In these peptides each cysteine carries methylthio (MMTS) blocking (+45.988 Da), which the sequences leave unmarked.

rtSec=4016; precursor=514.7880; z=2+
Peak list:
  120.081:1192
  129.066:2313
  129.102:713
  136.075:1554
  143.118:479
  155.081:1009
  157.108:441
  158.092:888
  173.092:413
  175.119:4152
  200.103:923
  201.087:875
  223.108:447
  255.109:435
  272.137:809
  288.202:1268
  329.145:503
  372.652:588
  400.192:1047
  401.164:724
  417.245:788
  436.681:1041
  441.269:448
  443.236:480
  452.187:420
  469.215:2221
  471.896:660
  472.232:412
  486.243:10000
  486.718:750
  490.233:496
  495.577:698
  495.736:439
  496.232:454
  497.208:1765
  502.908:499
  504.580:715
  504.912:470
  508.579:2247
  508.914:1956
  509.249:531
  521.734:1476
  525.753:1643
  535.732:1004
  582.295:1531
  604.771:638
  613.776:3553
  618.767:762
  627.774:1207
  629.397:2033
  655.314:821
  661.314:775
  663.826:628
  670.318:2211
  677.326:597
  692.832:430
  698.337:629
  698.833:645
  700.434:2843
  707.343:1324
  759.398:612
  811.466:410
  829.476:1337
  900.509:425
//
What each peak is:
| m/z | ion |
|---|---|
| 175.119 | y1 |
| 288.202 | y2 |
| 417.245 | y3 |
| 629.397 | y5 |
| 700.434 | y6 |
| 829.476 | y7 |
| 900.509 | y8 |
| 129.066 | b2 |
| 200.103 | b3 |
| 329.145 | b4 |
| 157.108 | y1-H2O |
| 158.092 | y1-NH3 |
| 811.466 | y7-H2O |
Candidate: AGAEALVELR
How sure: 0.99
Not ruled out: none found
Mods: none; Error: -4.6 ppm; Cleavages seen: 7 of 9; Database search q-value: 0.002; Protein: 3,4-dihydroxy-2-butanone kinase (AXG93_3415s1380, A0A176WEB1); Residues: 387-396; Species: Marchantia polymorpha

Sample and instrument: Sample species: Marchantia polymorpha. Proteolysis was carried out with trypsin. Tandem mass spectra were obtained on Orbitrap Exploris 480 by means of HCD fragmentation.